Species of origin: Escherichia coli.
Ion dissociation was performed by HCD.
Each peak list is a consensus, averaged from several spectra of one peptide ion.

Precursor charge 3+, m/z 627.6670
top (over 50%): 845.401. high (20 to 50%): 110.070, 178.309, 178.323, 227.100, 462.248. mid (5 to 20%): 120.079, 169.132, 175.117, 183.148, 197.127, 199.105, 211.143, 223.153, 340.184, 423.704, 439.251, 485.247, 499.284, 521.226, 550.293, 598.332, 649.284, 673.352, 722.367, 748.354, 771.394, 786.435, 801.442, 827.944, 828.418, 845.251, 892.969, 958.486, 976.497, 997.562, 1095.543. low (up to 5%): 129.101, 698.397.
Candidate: PELVSFLHLPVQSGSDR - confident, 99%
PTMs: none
Chemical formula: C84H133N23O26
Calculated monoisotopic mass: 1879.9792 Da
Intensity explained: 69%
Bond coverage: 11 of 16
Protein match: tRNA-2-methylthio-N(6)-dimethylallyladenosine synthase (miaB, P0AEI1)
Stretches of unproven order: P1-E2, S5-F6, S13-D16
Peak assignments:
ion	m/z
y1	175.12
y5	521.23
y6	649.28
y7	748.35
y8	845.40
y9	958.49
y10	1095.54
y14^2	771.39
y15^2	827.94
b2	227.10
b3	340.18
b4	439.25
b6	673.35
b7	786.44
b8^2	462.25
a2	199.11
int PV-CO	169.13
int LP-CO	183.15
int PV	197.13
int LP	211.14
int SFLH	485.25
imm. H	110.07
imm. F	120.08